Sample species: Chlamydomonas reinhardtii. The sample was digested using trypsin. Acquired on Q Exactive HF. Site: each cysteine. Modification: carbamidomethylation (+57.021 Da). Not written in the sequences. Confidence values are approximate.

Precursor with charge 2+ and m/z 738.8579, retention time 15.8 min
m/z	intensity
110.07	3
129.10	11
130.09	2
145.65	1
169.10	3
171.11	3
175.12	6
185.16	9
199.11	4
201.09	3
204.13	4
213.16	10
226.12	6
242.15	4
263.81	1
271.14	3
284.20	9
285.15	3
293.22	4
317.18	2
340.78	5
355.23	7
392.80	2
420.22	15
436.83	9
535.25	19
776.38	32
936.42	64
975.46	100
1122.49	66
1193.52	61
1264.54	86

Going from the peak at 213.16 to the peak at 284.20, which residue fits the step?
The gap comes to 71.04. The residue that fits is alanine (A), residue mass 71.04.

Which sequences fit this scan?
#1 IVAAADCGALDASSR	99%

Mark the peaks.
- 175.12: y1
- 420.22: y4
- 535.25: y5
- 776.38: y8
- 936.42: y9
- 1122.49: y11
- 1193.52: y12
- 213.16: b2
- 284.20: b3
- 355.23: b4
- 185.16: a2
- 171.11: int. VA
- 242.15: int. VAA

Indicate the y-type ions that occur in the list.
y1, y4, y5, y8, y9, y11 and y12.

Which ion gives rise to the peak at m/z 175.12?
At m/z 175.12 the ion is y1, which denotes the last residue (R), charge 1+.

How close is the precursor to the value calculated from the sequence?
The calculated value is m/z 738.8592, and the resulting error is -1.8 ppm.